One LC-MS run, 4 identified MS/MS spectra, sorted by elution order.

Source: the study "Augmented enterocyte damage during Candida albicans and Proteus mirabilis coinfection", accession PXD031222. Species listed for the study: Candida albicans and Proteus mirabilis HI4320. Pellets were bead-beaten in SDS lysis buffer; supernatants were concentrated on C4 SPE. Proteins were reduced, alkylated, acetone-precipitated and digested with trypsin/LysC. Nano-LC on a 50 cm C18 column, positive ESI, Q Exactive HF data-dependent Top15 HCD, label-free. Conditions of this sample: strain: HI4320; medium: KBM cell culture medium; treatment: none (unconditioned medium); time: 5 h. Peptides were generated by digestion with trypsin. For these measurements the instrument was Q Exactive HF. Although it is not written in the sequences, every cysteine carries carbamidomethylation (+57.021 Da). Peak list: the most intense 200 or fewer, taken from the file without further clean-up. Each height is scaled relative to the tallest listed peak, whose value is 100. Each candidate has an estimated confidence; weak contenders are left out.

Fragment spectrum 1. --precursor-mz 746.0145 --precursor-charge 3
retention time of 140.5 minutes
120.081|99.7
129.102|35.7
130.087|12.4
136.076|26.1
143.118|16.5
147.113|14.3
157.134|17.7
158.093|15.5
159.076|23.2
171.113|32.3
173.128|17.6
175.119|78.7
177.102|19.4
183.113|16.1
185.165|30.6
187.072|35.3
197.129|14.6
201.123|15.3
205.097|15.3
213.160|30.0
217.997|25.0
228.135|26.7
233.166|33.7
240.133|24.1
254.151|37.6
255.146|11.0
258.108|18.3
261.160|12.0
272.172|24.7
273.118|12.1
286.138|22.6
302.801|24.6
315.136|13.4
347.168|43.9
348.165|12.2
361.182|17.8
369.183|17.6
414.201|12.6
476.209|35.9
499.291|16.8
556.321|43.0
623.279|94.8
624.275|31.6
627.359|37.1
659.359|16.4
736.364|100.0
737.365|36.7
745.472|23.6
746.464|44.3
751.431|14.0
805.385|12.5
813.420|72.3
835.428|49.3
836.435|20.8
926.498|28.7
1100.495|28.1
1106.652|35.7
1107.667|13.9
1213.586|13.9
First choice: GEVAGIGSEEEDDIVIFEGDR
Conf.: fairly high, 90%
Theoretical neutral mass: 2235.0179 Da | Precursor mass error: +1.7 ppm | Intensity explained: 50% | Backbone bonds with an ion: 9 of 20 | Organism: Proteus mirabilis
Fragment assignments:
mz,ion
120.08,Imm-F
143.12,VA-CO internal
158.09,y1-NH3+
159.08,a2+
171.11,VA internal
175.12,y1+
185.17,IV-CO internal
187.07,b2+
213.16,IV internal
228.14,VAG internal
233.17,IF-CO internal
261.16,IF internal
273.12,y2-NH3+
286.14,b3+
347.17,y3+
414.20,b5+
476.21,y4+
623.28,y5+
736.36,y6+
737.37,y6+ 13C
835.43,y7+
836.44,y7+ 13C

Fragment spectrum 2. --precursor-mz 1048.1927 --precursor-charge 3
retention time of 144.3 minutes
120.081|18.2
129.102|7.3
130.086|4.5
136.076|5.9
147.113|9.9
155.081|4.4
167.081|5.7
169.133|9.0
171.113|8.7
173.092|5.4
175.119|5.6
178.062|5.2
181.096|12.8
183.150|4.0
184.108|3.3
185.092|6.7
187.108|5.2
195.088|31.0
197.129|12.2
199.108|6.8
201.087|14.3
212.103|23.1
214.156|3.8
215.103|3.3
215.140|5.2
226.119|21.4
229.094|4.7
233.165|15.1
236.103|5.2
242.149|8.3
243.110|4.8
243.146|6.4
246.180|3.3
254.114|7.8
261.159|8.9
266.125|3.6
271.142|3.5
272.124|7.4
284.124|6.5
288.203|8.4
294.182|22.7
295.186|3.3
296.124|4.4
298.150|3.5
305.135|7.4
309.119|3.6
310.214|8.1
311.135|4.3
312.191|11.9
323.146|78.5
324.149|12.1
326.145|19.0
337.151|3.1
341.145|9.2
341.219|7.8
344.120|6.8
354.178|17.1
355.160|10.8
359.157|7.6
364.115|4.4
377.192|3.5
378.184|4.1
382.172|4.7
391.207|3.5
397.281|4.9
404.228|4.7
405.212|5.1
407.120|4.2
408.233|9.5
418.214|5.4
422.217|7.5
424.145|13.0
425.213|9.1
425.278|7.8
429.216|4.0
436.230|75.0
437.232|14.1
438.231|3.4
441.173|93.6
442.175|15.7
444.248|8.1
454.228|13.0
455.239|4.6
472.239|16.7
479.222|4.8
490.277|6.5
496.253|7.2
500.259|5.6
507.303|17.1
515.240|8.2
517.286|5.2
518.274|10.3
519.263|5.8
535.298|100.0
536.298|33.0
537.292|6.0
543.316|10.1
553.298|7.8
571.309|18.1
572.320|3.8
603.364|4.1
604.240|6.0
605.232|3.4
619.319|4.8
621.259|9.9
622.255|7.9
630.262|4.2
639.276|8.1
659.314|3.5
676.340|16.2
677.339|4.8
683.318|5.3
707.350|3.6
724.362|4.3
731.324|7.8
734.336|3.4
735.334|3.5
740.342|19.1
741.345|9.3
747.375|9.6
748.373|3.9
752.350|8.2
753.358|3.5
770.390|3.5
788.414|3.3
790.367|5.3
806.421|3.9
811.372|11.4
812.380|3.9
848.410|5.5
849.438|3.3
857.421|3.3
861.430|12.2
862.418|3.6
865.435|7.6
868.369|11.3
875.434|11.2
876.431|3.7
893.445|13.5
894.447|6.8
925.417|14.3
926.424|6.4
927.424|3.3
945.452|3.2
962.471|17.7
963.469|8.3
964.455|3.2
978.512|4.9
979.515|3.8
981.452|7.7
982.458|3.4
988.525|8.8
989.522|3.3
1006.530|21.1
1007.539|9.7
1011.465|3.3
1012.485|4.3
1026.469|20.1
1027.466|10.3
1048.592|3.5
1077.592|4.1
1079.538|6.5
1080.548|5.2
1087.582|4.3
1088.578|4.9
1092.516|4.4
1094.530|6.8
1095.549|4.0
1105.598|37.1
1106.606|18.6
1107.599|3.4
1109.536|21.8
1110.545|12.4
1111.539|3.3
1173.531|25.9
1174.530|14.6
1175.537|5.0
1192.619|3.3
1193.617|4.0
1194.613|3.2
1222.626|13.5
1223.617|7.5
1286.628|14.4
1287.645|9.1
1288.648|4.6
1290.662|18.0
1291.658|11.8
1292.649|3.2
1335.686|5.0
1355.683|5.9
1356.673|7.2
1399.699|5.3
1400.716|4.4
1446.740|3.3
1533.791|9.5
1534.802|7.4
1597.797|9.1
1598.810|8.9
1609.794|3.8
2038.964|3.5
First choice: GHQIVPSSSLVPNNDPTLLFTNAGM[Oxidation]NQFK
Conf.: high, 99%
Theoretical neutral mass: 3141.5553 Da | Precursor mass error: +0.3 ppm | Intensity explained: 69% | Backbone bonds with an ion: 19 of 28 | Organism: Proteus mirabilis
Fragment assignments:
mz,ion
120.08,Imm-F
129.10,y1-H2O+
130.09,y1-NH3+
147.11,y1+
167.08,PS-H2O internal
169.13,VP-CO internal
171.11,PT-CO internal
181.10,PT-H2O internal
184.11,PN-CO internal
185.09,PS internal
195.09,b2+
197.13,VP internal
199.11,PT internal
212.10,PN internal
214.16,QI-CO internal
215.14,TL internal
229.09,NN internal
233.17,LF-CO internal
242.15,QI internal
243.11,NQ internal
254.11,PSS-H2O internal
261.16,LF internal
266.13,HQ internal
272.12,PSS internal
294.18,y2+
295.19,y2+ 13C
305.14,b3-H2O+
310.21,IVP internal
312.19,PTL internal
323.15,b3+
324.15,b3+ 13C
326.15,PNN internal
341.22,QIV internal
344.12,NND internal
359.16,PSSS internal
404.23,y3-H2O+
405.21,y3-NH3+
408.23,a4+
418.21,b4-H2O+
425.21,VPNN internal
425.28,PTLL internal
436.23,b4+
437.23,b4+ 13C
438.23,b4+ 13C2
441.17,PNND internal
442.18,PNND internal 13C
472.24,PSSSL internal
507.30,a5+
517.29,b5-H2O+
518.27,b5-NH3+
519.26,y4-NH3+
535.30,b5+
536.30,b5+ 13C
553.30,b11++
571.31,PSSSLV internal
619.32,y5-CH4SO+
639.28,PNNDPT internal
676.34,y6-CH4SO+
677.34,y6-CH4SO+ 13C
683.32,y5+
707.35,b14-NH3++
740.34,y6+
741.35,y6+ 13C
747.38,y7-CH4SO+
748.37,y7-CH4SO+ 13C
788.41,b8-H2O+
806.42,b8+
811.37,y7+
812.38,y7+ 13C
848.41,y15-NH3++
875.43,b9-H2O+
876.43,b9-H2O+ 13C
893.45,b9+
894.45,b9+ 13C
925.42,y8+
926.42,y8+ 13C
927.42,y8+ 13C2
962.47,y9-CH4SO+
963.47,y9-CH4SO+ 13C
988.53,b10-H2O+
989.52,b10-H2O+ 13C
1006.53,b10+
1007.54,b10+ 13C
1026.47,y9+
1027.47,y9+ 13C
1087.58,b11-H2O+
1088.58,b11-NH3+
1105.60,b11+
1106.61,b11+ 13C
1109.54,y10-CH4SO+
1110.55,y10-CH4SO+ 13C
1111.54,y10-CH4SO+ 13C2
1173.53,y10+
1174.53,y10+ 13C
1175.54,y10+ 13C2
1193.62,b23-NH3++
1222.63,y11-CH4SO+
1286.63,y11+
1399.70,y12+
1597.80,y14+
1598.81,y14+ 13C

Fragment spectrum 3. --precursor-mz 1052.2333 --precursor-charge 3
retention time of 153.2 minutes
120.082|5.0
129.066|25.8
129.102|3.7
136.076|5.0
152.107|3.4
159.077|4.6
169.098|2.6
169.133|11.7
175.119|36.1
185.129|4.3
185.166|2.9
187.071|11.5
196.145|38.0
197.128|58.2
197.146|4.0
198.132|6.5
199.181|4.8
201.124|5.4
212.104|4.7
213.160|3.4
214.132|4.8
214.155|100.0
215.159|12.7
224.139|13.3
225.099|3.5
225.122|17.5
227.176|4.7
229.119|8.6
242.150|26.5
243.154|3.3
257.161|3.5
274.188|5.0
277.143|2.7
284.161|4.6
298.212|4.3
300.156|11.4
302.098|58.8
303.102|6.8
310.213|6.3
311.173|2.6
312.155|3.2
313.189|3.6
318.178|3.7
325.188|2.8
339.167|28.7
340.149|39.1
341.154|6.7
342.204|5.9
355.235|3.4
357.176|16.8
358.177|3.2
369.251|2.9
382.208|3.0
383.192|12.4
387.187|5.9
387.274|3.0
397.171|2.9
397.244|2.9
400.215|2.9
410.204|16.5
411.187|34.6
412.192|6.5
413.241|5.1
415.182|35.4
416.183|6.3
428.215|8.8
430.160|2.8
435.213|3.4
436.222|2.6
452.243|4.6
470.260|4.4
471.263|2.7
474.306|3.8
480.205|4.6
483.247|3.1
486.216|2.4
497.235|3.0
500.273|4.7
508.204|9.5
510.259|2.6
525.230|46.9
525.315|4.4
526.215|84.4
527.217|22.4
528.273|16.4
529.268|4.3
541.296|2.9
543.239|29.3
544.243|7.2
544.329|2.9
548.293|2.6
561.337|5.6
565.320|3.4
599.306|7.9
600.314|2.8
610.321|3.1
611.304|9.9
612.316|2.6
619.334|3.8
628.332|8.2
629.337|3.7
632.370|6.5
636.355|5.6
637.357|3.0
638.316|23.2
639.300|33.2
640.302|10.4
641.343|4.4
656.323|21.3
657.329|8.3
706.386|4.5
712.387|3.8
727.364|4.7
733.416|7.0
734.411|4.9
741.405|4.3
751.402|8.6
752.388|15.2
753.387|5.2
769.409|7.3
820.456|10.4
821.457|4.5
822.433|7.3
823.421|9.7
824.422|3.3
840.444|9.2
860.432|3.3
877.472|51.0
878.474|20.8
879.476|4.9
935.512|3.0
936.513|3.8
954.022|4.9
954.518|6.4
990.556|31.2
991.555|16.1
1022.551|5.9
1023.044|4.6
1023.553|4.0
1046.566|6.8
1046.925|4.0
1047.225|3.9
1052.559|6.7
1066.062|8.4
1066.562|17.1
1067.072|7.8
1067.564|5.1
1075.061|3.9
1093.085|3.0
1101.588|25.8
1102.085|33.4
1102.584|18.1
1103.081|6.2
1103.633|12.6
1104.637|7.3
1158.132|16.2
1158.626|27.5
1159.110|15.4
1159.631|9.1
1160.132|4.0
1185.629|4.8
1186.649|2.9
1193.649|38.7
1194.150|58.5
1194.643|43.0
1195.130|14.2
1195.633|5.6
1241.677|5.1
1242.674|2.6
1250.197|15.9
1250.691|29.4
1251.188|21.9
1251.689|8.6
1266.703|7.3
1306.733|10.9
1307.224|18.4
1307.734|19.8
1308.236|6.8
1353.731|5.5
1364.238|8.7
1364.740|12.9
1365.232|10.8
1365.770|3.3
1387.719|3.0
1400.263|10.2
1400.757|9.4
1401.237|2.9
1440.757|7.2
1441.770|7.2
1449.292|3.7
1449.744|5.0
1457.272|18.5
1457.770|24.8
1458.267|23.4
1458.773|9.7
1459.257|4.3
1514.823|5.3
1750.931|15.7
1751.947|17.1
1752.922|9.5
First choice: QIDADLIAIASHRPNVSSYLLGSTASSIVR
Conf.: high, 99%
Theoretical neutral mass: 3153.6782 Da | Precursor mass error: -0.0 ppm | Intensity explained: 77% | Backbone bonds with an ion: 27 of 29 | Organism: Proteus mirabilis
Fragment assignments:
mz,ion
136.08,Imm-Y
159.08,AS internal
175.12,y1+
185.13,IA internal
185.17,IV-CO internal
187.07,DA internal
199.18,LI-CO internal
201.12,SI internal
212.10,PN internal
213.16,IV internal
214.16,a2+
215.16,a2+ 13C
224.14,b2-H2O+
225.10,SH internal
225.12,b2-NH3+
227.18,LI internal
229.12,ID internal
242.15,b2+
243.15,b2+ 13C
257.16,y2-NH3+
274.19,y2+
298.21,LIA internal
300.16,IDA internal
302.10,DAD internal
303.10,DAD internal 13C
311.17,PNV internal
339.17,b3-H2O+
340.15,b3-NH3+
341.15,b3-NH3+ 13C
342.20,DLI internal
357.18,b3+
358.18,b3+ 13C
369.25,IAIA internal
387.27,y3+
400.22,a4+
410.20,b4-H2O+
411.19,b4-NH3+
412.19,b4-NH3+ 13C
413.24,ADLI internal
415.18,IDAD internal
416.18,IDAD internal 13C
428.22,b4+
474.31,y4+
525.23,b5-H2O+
526.22,b5-NH3+
527.22,b5-NH3+ 13C
543.24,b5+
544.24,b5+ 13C
561.34,y5+
628.33,a6+
629.34,a6+ 13C
632.37,y6+
638.32,b6-H2O+
639.30,b6-NH3+
640.30,b6-NH3+ 13C
656.32,b6+
657.33,b6+ 13C
733.42,y7+
751.40,b14++
752.39,b7-NH3+
753.39,b7-NH3+ 13C
769.41,b7+
820.46,y8+
821.46,y8+ 13C
822.43,b8-H2O+
823.42,b8-NH3+
824.42,b8-NH3+ 13C
840.44,b8+
860.43,y9-NH3+
877.47,y9+
878.47,y9+ 13C
879.48,y9+ 13C2
935.51,b9-H2O+
936.51,b9-NH3+
954.02,y18++
954.52,y18++ 13C
990.56,y10+
991.56,y10+ 13C
1022.55,y19++
1023.04,y19++ 13C
1023.55,y19++ 13C2
1046.57,precursor-NH3+++
1066.06,y20++
1066.56,y20++ 13C
1067.07,y20++ 13C2
1067.56,y20++ 13C3
1093.09,y21-NH3++
1101.59,y21++
1102.09,y21++ 13C
1102.58,y21++ 13C2
1103.08,y21++ 13C3
1103.63,y11+
1104.64,y11+ 13C
1158.13,y22++
1158.63,y22++ 13C
1159.11,b22-H2O++
1193.65,y23++
1194.15,y23++ 13C
1194.64,y23++ 13C2
1241.68,y24-NH3++
1250.20,y24++
1250.69,y24++ 13C
1251.19,y24++ 13C2
1251.69,y24++ 13C3
1266.70,y12+
1306.73,y25++
1353.73,y13+
1364.24,y26++
1364.74,y26++ 13C
1365.23,y26++ 13C2
1387.72,b13-NH3+
1440.76,y14+
1441.77,y14+ 13C
1457.27,y28++
1457.77,y28++ 13C
1458.27,y28++ 13C2
1458.77,y28++ 13C3
1750.93,y17+
1751.95,y17+ 13C

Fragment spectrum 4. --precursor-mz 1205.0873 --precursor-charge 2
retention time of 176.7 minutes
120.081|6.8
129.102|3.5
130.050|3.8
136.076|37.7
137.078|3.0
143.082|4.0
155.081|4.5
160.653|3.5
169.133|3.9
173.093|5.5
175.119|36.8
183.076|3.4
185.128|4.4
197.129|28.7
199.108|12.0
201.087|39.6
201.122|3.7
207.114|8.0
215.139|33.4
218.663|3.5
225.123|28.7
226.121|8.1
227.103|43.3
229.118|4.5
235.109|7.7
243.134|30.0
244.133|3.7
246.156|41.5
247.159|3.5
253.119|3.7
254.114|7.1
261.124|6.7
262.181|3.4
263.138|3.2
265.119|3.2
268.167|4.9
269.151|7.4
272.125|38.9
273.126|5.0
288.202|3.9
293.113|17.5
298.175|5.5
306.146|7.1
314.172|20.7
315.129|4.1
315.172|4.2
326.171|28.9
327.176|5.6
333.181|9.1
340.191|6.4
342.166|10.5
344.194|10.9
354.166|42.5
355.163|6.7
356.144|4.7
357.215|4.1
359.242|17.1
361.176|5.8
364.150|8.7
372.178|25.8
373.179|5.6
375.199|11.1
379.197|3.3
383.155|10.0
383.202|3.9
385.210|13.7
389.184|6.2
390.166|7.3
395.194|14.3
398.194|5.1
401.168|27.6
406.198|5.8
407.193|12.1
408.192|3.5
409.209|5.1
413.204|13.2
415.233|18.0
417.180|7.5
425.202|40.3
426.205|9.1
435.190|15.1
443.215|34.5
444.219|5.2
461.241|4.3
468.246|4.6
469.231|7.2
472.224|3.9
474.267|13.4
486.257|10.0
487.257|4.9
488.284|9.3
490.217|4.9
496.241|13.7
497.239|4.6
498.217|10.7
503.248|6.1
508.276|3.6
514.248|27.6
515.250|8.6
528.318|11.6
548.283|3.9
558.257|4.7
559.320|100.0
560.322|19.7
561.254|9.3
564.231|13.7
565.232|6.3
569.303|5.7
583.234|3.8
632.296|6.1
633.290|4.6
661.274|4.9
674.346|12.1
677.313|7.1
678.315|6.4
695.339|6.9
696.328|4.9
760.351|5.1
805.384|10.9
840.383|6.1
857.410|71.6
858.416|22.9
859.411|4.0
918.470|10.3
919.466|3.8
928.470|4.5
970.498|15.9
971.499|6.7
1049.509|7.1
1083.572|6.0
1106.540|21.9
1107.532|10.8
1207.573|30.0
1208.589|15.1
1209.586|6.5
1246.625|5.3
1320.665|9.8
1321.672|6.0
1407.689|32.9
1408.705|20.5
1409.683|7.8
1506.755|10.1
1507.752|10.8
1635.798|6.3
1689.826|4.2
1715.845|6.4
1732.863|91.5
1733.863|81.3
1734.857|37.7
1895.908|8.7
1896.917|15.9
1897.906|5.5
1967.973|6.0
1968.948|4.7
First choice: EIEAAYPEVSITGMLMDAIEAR
Conf.: high, 99%
Theoretical neutral mass: 2408.1603 Da | Precursor mass error: -0.1 ppm | Intensity explained: 66% | Backbone bonds with an ion: 20 of 21 | Organism: Proteus mirabilis
Fragment assignments:
mz,ion
136.08,Imm-Y
137.08,Imm-Y 13C
143.08,AA internal
173.09,EA-CO internal
175.12,y1+
183.08,EA-H2O internal
185.13,AI internal
199.11,PE-CO internal
201.09,EA internal
201.12,SI internal
207.11,AY-CO internal
215.14,a2+
225.12,b2-H2O+
227.10,PE internal
229.12,EV internal
235.11,AY internal
243.13,b2+
246.16,y2+
247.16,y2+ 13C
254.11,EAA-H2O internal
261.12,YP internal
272.13,EAA internal
273.13,EAA internal 13C
306.15,AAY internal
314.17,IEA internal
315.17,IEA internal 13C
326.17,PEV internal
327.18,PEV internal 13C
354.17,b3-H2O+
372.18,b3+
373.18,b3+ 13C
375.20,y3+
385.21,IEAA internal
390.17,YPE internal
413.20,PEVS internal
425.20,b4-H2O+
426.21,b4-H2O+ 13C
435.19,EAAY internal
443.22,b4+
444.22,b4+ 13C
486.26,a5+
487.26,a5+ 13C
488.28,y4+
496.24,b5-H2O+
497.24,b5-H2O+ 13C
514.25,b5+
515.25,b5+ 13C
559.32,y5+
560.32,y5+ 13C
674.35,y6+
677.31,b6+
678.32,b6+ 13C
695.34,y13-H2O++
805.38,y7+
918.47,y8+
919.47,y8+ 13C
1049.51,y9+
1106.54,y10+
1207.57,y11+
1320.67,y12+
1321.67,y12+ 13C
1407.69,y13+
1506.76,y14+
1507.75,y14+ 13C
1635.80,y15+
1715.85,y16-NH3+
1732.86,y16+
1733.86,y16+ 13C
1734.86,y16+ 13C2
1895.91,y17+
1896.92,y17+ 13C
1897.91,y17+ 13C2